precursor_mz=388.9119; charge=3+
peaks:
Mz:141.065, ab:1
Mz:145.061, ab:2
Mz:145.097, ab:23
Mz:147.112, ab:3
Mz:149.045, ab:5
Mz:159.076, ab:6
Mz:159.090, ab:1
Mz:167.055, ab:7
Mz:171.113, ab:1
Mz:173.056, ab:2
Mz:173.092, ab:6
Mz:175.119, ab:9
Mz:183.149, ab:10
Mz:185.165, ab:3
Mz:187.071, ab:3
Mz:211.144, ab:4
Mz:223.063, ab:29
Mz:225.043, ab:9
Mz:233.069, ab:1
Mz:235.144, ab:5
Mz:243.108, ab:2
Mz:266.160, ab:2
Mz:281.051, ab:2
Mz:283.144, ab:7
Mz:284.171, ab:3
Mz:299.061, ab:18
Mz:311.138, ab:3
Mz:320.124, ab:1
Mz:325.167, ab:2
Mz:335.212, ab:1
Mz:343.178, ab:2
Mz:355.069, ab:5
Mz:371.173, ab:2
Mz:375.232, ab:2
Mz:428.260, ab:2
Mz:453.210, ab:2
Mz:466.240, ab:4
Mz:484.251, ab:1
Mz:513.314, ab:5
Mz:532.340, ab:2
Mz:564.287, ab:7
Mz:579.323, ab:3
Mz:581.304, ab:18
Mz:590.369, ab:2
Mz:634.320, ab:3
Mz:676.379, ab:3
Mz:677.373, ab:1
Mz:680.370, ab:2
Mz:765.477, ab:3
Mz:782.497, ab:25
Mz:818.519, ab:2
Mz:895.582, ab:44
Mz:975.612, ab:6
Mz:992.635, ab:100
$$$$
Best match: TAPLIRPIQR
Confidence: secure
Modified residues: none
Elemental formula: C52H93N17O13
Precursor mass error: -0.0 ppm
Bonds covered: 8 of 9
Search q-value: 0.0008
Source protein: Methylcrotonoyl-CoA carboxylase subunit alpha, mitochondrial (mccc-1, O45430)
Position in protein: 12-21
Organism: Caenorhabditis elegans
Peptide ends: one end was not made by the enzyme
Residues whose order the peaks leave open: I8-Q9
Fragment matches: 145.10 = a2 | 173.09 = b2 | 175.12 = y1 | 183.15 = PL-CO internal | 211.14 = PL internal | 335.21 = y5^2 | 375.23 = b7^2 | 513.31 = y4 | 532.34 = y9^2 | 765.48 = y6-NH3 | 782.50 = y6 | 895.58 = y7 | 975.61 = y8-NH3 | 992.64 = y8

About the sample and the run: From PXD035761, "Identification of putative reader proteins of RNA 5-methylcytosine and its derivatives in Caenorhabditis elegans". The origin of the sample is Caenorhabditis elegans. Whole-worm lysate pulldown with biotinylated modified RNA baits; TCEP reduction, iodoacetamide alkylation, Lys-C/trypsin digestion, C18 desalting; nano RP-LC (50 cm EASY-Spray C18, 4 h gradient) on Q Exactive, DDA top-15 HCD; MaxQuant, iBAQ. The protease here was trypsin. MS/MS acquired on Q Exactive. Peaks come from MaxQuant's processed lists, in which most multiply charged fragments are given as 1+.